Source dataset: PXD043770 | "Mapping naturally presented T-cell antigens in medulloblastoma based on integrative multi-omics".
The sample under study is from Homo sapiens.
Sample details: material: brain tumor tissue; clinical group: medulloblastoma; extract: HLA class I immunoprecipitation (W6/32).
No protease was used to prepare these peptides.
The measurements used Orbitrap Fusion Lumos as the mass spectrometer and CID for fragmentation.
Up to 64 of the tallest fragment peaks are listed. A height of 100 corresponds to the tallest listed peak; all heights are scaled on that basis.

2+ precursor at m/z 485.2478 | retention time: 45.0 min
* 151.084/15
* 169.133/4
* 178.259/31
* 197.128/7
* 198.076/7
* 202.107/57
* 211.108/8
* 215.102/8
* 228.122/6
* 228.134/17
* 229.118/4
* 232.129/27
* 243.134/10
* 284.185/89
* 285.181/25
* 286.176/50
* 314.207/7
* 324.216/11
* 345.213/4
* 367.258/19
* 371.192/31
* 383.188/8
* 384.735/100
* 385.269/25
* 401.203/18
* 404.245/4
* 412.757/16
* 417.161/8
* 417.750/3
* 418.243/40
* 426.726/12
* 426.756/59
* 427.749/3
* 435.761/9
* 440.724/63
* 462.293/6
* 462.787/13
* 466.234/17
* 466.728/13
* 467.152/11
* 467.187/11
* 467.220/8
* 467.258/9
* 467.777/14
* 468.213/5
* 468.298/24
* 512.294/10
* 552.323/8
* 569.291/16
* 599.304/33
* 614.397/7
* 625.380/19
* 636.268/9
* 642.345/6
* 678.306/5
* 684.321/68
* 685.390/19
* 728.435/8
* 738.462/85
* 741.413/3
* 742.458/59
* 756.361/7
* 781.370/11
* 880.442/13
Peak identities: 286.18 y3 | 401.20 y4 | 599.30 y6 | 243.13 b2 | 371.19 b3 | 569.29 b5 | 684.32 b6 | 781.37 b7 | 880.44 b8 | 383.19 y4-18
Top candidate: LEQPTDPVA (99%)
Modified residues: none; Formula: C42H68N10O16; Calculated mass: 968.4815 Da; Precursor mass error: -0.4 ppm; Cleavages seen: 6 of 8